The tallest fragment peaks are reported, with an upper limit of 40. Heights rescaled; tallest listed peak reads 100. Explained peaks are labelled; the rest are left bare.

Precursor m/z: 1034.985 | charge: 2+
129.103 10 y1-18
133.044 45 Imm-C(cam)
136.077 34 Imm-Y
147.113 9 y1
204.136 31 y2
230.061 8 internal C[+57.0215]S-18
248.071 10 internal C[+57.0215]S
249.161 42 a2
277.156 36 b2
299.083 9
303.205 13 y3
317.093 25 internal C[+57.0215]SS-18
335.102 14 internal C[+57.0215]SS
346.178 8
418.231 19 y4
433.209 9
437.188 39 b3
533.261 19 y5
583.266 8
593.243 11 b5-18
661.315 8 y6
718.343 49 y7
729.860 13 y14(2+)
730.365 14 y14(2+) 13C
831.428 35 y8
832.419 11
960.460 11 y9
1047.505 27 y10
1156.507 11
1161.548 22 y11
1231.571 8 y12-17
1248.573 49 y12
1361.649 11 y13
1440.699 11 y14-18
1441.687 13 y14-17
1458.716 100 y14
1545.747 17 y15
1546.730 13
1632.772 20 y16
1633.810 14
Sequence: YLC[+57.0215]SSPLSNSELGQDDVGK (prob. 99%)
Modifications: carbamidomethylation on C3; Calculated monoisotopic mass: 2067.9419 Da; Explained intensity: 90%; Backbone bonds with an ion: 17 of 18; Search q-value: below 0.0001; Residues whose order the peaks leave open: Y1-L2

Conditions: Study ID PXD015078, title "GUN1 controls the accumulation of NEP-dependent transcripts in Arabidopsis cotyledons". In terms of species, the sample is from Arabidopsis thaliana. Sample conditions: strain: Col-0; genotype: wild type; material: seedlings (cotyledons); treatment: lincomycin; time: 6 days after sowing; extract: soluble protein fraction. The digesting enzyme was trypsin. Spectra from Q Exactive.